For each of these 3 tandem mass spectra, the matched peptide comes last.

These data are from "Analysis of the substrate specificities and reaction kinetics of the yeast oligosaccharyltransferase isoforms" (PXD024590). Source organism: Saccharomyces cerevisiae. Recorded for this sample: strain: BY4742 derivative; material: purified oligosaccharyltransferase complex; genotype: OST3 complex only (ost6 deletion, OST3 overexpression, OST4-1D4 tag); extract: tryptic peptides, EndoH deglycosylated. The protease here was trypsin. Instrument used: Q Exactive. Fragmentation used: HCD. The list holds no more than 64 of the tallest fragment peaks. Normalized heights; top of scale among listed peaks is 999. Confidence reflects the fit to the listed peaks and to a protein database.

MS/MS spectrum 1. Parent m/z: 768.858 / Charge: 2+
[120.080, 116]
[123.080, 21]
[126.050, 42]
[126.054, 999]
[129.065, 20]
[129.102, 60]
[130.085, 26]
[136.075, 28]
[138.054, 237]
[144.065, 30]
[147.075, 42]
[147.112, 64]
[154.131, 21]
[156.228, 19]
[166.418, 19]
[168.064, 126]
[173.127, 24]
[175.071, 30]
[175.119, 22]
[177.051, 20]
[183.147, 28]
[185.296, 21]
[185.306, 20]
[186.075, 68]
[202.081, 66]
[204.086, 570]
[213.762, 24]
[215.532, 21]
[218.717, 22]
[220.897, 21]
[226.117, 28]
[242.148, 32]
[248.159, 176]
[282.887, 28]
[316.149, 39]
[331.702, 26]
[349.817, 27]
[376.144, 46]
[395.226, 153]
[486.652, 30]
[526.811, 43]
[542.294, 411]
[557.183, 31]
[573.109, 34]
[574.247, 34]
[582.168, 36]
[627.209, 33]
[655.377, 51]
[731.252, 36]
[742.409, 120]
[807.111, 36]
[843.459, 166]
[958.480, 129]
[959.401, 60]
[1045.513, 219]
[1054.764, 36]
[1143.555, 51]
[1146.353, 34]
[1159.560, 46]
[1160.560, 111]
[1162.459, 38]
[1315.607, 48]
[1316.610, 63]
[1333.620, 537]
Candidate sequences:
#1 SSNSDTSIFFTK with O-linked sugar of composition HexNAc1 (+203.079 Da); the site is not settled [0.90]
Labelled peaks:
[120.080, 116] "immonium F"
[123.080, 21] "?"
[126.050, 42] "?"
[126.054, 999] "?"
[129.065, 20] "?"
[129.102, 60] "y1-H2O"
[130.085, 26] "y1-NH3"
[136.075, 28] "?"
[138.054, 237] "ox HexNAc fragment"
[144.065, 30] "ox HexNAc fragment"
[147.075, 42] "a2"
[147.112, 64] "y1"
[154.131, 21] "?"
[156.228, 19] "?"
[166.418, 19] "?"
[168.064, 126] "ox HexNAc-2H2O"
[173.127, 24] "?"
[175.071, 30] "b2"
[175.119, 22] "?"
[177.051, 20] "?"
[183.147, 28] "?"
[185.296, 21] "?"
[185.306, 20] "?"
[186.075, 68] "ox HexNAc-H2O"
[202.081, 66] "int. SN"
[204.086, 570] "ox HexNAc"
[213.762, 24] "?"
[215.532, 21] "?"
[218.717, 22] "?"
[220.897, 21] "?"
[226.117, 28] "?"
[242.148, 32] "?"
[248.159, 176] "y2"
[282.887, 28] "?"
[316.149, 39] "?"
[331.702, 26] "?"
[349.817, 27] "?"
[376.144, 46] "b4"
[395.226, 153] "y3"
[486.652, 30] "?"
[526.811, 43] "?"
[542.294, 411] "y4"
[557.183, 31] "?"
[573.109, 34] "?"
[574.247, 34] "?"
[582.168, 36] "?"
[627.209, 33] "?"
[655.377, 51] "y5"
[731.252, 36] "?"
[742.409, 120] "y6"
[807.111, 36] "?"
[843.459, 166] "y7"
[958.480, 129] "y8"
[959.401, 60] "?"
[1045.513, 219] "y9"
[1054.764, 36] "?"
[1143.555, 51] "?"
[1146.353, 34] "?"
[1159.560, 46] "y10"
[1160.560, 111] "?"
[1162.459, 38] "?"
[1315.607, 48] "?"
[1316.610, 63] "?"
[1333.620, 537] "Y0"

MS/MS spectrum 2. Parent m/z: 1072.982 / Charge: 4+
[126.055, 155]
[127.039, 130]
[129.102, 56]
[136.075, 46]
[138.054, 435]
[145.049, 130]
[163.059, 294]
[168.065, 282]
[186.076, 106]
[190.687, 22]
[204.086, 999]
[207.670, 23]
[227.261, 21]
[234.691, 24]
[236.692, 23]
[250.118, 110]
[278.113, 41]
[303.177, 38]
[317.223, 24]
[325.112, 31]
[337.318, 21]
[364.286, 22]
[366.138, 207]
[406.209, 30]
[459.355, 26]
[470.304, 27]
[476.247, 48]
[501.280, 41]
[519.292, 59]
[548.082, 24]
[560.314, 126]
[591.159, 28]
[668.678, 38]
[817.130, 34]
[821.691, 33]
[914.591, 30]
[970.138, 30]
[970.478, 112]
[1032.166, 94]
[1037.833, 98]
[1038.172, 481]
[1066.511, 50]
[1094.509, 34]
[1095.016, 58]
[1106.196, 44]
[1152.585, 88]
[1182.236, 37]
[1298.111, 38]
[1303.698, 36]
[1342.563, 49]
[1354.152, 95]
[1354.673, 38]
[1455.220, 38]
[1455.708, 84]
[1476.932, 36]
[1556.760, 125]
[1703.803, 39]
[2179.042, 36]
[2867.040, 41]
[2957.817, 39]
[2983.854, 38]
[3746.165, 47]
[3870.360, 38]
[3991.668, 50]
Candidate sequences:
#1 NYKLEYLDIN[Glycan:HexNAc2Hex6]STSTTVDLYDKEQR isolated at M+2 [0.90]
Molecular formula: C179H284N34O86; Species: Saccharomyces cerevisiae
Labelled peaks:
[126.055, 155] "?"
[127.039, 130] "?"
[129.102, 56] "?"
[136.075, 46] "immonium Y"
[138.054, 435] "ox HexNAc fragment"
[145.049, 130] "?"
[163.059, 294] "?"
[168.065, 282] "ox HexNAc-2H2O"
[186.076, 106] "ox HexNAc-H2O"
[190.687, 22] "?"
[204.086, 999] "ox HexNAc"
[207.670, 23] "?"
[227.261, 21] "?"
[234.691, 24] "?"
[236.692, 23] "?"
[250.118, 110] "a2"
[278.113, 41] "b2"
[303.177, 38] "y2"
[317.223, 24] "?"
[325.112, 31] "?"
[337.318, 21] "?"
[364.286, 22] "?"
[366.138, 207] "ox HexHexNAc"
[406.209, 30] "b3"
[459.355, 26] "?"
[470.304, 27] "?"
[476.247, 48] "y7(2+)"
[501.280, 41] "b4-H2O"
[519.292, 59] "b4"
[548.082, 24] "?"
[560.314, 126] "y4"
[591.159, 28] "?"
[668.678, 38] "?"
[817.130, 34] "?"
[821.691, 33] "?"
[914.591, 30] "?"
[970.138, 30] "Y0(3+)"
[970.478, 112] "Y0(3+)+i"
[1032.166, 94] "?"
[1037.833, 98] "Y1(3+)"
[1038.172, 481] "Y1(3+)+i"
[1066.511, 50] "y8"
[1094.509, 34] "?"
[1095.016, 58] "?"
[1106.196, 44] "?"
[1152.585, 88] "b9"
[1182.236, 37] "?"
[1298.111, 38] "?"
[1303.698, 36] "?"
[1342.563, 49] "?"
[1354.152, 95] "?"
[1354.673, 38] "?"
[1455.220, 38] "?"
[1455.708, 84] "?"
[1476.932, 36] "?"
[1556.760, 125] "?"
[1703.803, 39] "?"
[2179.042, 36] "?"
[2867.040, 41] "?"
[2957.817, 39] "?"
[2983.854, 38] "?"
[3746.165, 47] "?"
[3870.360, 38] "?"
[3991.668, 50] "?"

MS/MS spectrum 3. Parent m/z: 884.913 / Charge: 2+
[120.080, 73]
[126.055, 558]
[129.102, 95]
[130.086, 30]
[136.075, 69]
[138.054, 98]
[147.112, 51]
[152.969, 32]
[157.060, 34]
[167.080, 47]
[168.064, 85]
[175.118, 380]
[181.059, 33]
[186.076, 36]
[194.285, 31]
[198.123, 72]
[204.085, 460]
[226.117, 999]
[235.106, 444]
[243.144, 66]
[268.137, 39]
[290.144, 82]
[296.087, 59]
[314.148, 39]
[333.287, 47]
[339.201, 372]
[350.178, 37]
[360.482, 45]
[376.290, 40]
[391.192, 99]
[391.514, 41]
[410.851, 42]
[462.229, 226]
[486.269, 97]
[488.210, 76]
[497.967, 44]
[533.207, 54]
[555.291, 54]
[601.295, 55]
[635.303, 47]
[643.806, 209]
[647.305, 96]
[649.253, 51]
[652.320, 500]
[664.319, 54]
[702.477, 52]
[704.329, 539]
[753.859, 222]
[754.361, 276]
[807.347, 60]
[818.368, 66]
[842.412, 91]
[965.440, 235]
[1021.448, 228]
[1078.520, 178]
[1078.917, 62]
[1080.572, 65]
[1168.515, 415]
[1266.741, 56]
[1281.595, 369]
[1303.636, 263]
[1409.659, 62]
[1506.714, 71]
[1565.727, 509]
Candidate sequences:
#1 DFPQLFNGGQAT[Glycan:O-HexNAc1]DR [0.90]
Molecular formula: C76H113N21O28; Species: Saccharomyces cerevisiae
Labelled peaks:
[120.080, 73] "immonium F"
[126.055, 558] "?"
[129.102, 95] "?"
[130.086, 30] "?"
[136.075, 69] "?"
[138.054, 98] "ox HexNAc fragment"
[147.112, 51] "?"
[152.969, 32] "?"
[157.060, 34] "?"
[167.080, 47] "?"
[168.064, 85] "ox HexNAc-2H2O"
[175.118, 380] "y1"
[181.059, 33] "?"
[186.076, 36] "ox HexNAc-H2O"
[194.285, 31] "?"
[198.123, 72] "int. PQ-CO"
[204.085, 460] "ox HexNAc"
[226.117, 999] "int. PQ"
[235.106, 444] "a2"
[243.144, 66] "?"
[268.137, 39] "?"
[290.144, 82] "y2"
[296.087, 59] "?"
[314.148, 39] "?"
[333.287, 47] "?"
[339.201, 372] "int. PQL"
[350.178, 37] "?"
[360.482, 45] "?"
[376.290, 40] "?"
[391.192, 99] "y3"
[391.514, 41] "?"
[410.851, 42] "?"
[462.229, 226] "y4"
[486.269, 97] "int. FPQL"
[488.210, 76] "b4"
[497.967, 44] "?"
[533.207, 54] "?"
[555.291, 54] "?"
[601.295, 55] "b5"
[635.303, 47] "?"
[643.806, 209] "y12-NH3(2+)"
[647.305, 96] "y6"
[649.253, 51] "?"
[652.320, 500] "y12(2+)"
[664.319, 54] "?"
[702.477, 52] "?"
[704.329, 539] "y7"
[753.859, 222] "?"
[754.361, 276] "?"
[807.347, 60] "?"
[818.368, 66] "y8"
[842.412, 91] "?"
[965.440, 235] "y9"
[1021.448, 228] "?"
[1078.520, 178] "y10"
[1078.917, 62] "?"
[1080.572, 65] "?"
[1168.515, 415] "?"
[1266.741, 56] "?"
[1281.595, 369] "?"
[1303.636, 263] "y12"
[1409.659, 62] "?"
[1506.714, 71] "?"
[1565.727, 509] "Y0"